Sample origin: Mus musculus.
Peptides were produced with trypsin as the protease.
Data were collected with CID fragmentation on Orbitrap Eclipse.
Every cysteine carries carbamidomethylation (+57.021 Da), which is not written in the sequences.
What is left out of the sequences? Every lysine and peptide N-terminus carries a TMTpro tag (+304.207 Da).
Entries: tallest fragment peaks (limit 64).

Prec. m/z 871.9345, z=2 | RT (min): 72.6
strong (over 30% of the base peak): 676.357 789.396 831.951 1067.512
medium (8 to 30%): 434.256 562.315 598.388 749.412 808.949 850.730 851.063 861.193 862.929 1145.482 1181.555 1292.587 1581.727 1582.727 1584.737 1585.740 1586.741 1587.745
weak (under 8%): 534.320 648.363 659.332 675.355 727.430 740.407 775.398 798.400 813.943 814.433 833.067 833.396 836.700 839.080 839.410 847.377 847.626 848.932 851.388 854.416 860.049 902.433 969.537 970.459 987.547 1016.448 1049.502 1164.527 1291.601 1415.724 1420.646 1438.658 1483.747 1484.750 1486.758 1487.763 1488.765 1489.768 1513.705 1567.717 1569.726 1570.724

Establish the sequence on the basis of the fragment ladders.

Precursor: m/z 871.9345; charge: 2+; neutral mass: 1741.854 Da.

y series, read from the C-terminus, beginning at water plus a proton (19.018):
y2 598.388: +579.370 = perhaps F + K(+304.21) (order unknown)
y3 727.430: +129.042 = E
y4 970.459: +243.029 = Y(+79.97)
y5 1067.512: +97.053 = P
y6 1181.555: +114.043 = N
Whole peptide (MH+) minus the last y ion: 561.31 = perhaps A + W, or C(+57.02) + P, or E + Q, after taking off the terminal +304.21 (order unknown)

Beginning at a proton (1.007), read the b ions from the N-terminus:
b1 434.256: +433.249 = E with the terminal +304.21
b2 562.315: +128.059 = Q
b3 676.357: +114.042 = N
b? 1016.448: +340.091 = unidentified residues
b? 1145.482: +129.034 = E
From the end of the b ladder to the whole peptide (MH+, less water): 579.37 = perhaps F + K(+304.21) (order unknown)

The steps fix EQNPY(+79.97)E[gap 579.370], where a mass stands for residues that they leave open.

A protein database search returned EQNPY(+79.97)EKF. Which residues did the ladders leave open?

Gap 579.370 -> K(+304.21)F (579.371)
Peptide mass: 1741.857 Da (calculated).

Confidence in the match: 0.99
Identified fragments: 598.388 (y2) | 727.430 (y3) | 970.459 (y4) | 1067.512 (y5) | 1181.555 (y6) | 434.256 (b1) | 562.315 (b2) | 676.357 (b3) | 1016.448 (b5) | 1145.482 (b6) | 789.396 (b7²⁺) | 1049.502 (y5-H2O) | 1164.527 (y6-NH3) | 1291.601 (y7-H2O) | 1292.587 (y7-NH3) | 659.332 (b3-NH3) | 534.320 (a2) | 648.363 (a3) | 862.929 (precursor-H2O²⁺) | 902.433 (int PY(+79.97)EK)